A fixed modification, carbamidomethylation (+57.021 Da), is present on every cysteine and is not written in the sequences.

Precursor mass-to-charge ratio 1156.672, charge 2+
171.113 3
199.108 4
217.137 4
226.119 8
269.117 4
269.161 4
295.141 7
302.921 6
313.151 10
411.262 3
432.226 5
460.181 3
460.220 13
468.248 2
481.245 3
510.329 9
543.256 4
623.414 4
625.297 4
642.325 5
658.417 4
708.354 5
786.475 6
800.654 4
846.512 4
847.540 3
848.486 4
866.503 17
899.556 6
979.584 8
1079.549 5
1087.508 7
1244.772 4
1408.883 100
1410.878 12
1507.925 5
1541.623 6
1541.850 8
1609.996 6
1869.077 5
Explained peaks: 217.137 a2; 295.141 int PTN-H2O; 313.151 int PTN; 411.262 int PSIL; 460.220 int PTNF; 510.329 int PSILV; 623.414 int PSILVI; 658.417 y6; 786.475 y7; 899.556 y8; 1408.883 y13
Candidate: MLPTNFTVPSILVIQDIIGIK
Match probability: 0.90
Other candidates: none in contention
Chemical formula: C108H182N24O29S
Monoisotopic mass: 2311.3225 Da
Cleavages seen: 4 of 20
Source protein: Glycosyltransferase family 4 protein (FUT82_06625, A0A0B7GQV9)
Residues: 96-116
Neutral mass: 2311.329 Da

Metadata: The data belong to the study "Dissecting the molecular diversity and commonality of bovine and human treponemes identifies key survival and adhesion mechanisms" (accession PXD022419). Sample details: organism: Treponema phagedenis; material: cell pellet. For digestion, trypsin was used. What were the spectra measured on? Q Exactive.